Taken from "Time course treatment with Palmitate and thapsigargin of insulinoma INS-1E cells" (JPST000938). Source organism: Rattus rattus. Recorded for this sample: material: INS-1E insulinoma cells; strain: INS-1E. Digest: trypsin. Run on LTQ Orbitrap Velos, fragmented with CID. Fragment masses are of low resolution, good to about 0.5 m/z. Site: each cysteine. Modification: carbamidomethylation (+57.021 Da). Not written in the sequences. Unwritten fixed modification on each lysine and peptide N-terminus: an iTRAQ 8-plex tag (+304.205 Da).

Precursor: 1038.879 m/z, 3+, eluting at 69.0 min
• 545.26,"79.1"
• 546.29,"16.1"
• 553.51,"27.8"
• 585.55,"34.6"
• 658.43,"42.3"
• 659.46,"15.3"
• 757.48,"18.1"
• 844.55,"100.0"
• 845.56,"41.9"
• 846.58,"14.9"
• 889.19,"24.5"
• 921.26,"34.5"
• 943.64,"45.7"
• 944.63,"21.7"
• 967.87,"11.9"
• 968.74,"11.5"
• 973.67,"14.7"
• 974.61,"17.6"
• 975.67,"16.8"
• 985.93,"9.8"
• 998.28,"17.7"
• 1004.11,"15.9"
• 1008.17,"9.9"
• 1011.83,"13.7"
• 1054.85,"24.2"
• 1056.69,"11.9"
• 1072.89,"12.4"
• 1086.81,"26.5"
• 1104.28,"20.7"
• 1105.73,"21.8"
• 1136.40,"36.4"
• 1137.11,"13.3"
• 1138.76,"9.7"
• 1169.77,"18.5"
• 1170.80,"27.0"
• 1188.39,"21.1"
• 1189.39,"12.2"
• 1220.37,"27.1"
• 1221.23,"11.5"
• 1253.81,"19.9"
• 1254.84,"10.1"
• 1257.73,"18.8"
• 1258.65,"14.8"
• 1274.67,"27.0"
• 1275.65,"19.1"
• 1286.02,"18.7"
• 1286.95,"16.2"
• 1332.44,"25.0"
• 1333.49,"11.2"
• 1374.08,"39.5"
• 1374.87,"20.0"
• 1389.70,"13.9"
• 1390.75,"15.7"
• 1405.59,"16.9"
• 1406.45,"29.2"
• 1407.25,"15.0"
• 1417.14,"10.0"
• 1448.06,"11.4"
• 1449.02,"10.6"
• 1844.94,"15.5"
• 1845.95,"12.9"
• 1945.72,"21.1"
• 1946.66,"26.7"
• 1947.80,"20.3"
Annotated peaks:
545.26  y5
546.29  y5 isotope
585.55  b5++
658.43  y6
659.46  y6 isotope
757.48  y7
844.55  y8
845.56  y8 isotope
921.26  b11++
943.64  y9
944.63  y9 isotope
973.67  y17++
1054.85  b4
1056.69  y10
1086.81  b13++
1136.40  b14++
1169.77  b5
1170.80  b15-H2O++
1220.37  b16-H2O++
1253.81  b6-NH3
1254.84  b6-NH3 isotope
1257.73  y11-NH3
1258.65  y11-NH3 isotope
1274.67  y11
1275.65  y11 isotope
1286.02  b17++
1332.44  y21++
1389.70  y12
1844.94  y16
1845.95  y16 isotope
Sequence: M[+15.9949]GLKDTPTQEDW[+31.9898]LVSVLPEGSR
ID confidence: fairly confident
Modified residues: oxidation on M1 and dioxidation on W12 | Protein match: Xaa-Pro aminopeptidase 1 (Xpnpep1, O54975) | Protein positions: 95-116